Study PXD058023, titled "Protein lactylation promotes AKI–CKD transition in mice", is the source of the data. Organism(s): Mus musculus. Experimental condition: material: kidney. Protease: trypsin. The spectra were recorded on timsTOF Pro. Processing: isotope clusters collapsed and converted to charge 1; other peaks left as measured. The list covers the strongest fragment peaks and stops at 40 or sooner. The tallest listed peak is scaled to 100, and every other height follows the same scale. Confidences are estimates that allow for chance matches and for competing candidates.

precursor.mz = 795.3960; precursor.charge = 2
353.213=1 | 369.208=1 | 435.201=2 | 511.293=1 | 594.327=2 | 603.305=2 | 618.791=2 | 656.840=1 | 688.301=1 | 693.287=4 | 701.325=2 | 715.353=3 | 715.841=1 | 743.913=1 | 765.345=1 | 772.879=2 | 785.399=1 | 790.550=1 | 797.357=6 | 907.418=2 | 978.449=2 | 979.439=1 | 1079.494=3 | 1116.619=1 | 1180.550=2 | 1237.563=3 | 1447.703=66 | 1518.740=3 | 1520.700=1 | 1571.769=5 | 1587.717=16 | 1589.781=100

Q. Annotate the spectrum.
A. y3 +MER (435.201); y5 +EE (693.287); y6 +K[+86.0368] (907.418); y7 +A (978.449); y8 +T (1079.494); y9 +T (1180.550); y10 +G (1237.563); y12 +PL (1447.703); y13 +A (1518.740); b4 (353.213); b6 +GT (511.293); y12-H2O++ (715.353); y12-NH3++ (715.841); b7-H2O (594.327); prec (1589.781)

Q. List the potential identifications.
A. AAPLGTTAK[+86.0368]EEMER (confidence 90%)

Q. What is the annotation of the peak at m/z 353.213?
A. The signal at m/z 353.213 corresponds to b4, namely the first 4 residues (AAPL), charge 1+.

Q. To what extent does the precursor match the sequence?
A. Calc. m/z 795.3956, error +0.5 ppm.